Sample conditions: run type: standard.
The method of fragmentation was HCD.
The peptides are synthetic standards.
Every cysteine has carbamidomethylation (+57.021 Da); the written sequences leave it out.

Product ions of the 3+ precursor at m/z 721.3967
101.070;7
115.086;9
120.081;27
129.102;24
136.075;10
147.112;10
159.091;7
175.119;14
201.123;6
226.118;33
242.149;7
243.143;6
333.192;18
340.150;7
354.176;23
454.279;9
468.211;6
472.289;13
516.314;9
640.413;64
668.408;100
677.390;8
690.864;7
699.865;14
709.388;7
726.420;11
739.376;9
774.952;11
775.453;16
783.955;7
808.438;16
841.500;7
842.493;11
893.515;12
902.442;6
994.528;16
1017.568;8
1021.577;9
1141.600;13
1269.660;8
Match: RTLTPVPQQFSVFNTIWK, 0.90
Modifications: none; Chemical formula: C102H156N26O26; Theoretical neutral mass: 2161.1684 Da; Precursor mass error: -0.1 ppm; Matched intensity: 69%; Neutral mass: 2161.168 Da
What each peak is: 668.41 b6, 640.41 a6, 226.12 int(PQ), 120.08 immonium F, 129.10 y1-H2O, 354.18 int(PQQ), 333.19 y2, 994.53 y8, 808.44 y6, 472.29 b4, 1141.60 y9, 893.52 b8, 147.11 y1, 454.28 b4-H2O, 1021.58 b9, 739.38 y12-NH3^2, 1269.66 y10, 101.07 immonium Q, 159.09 immonium W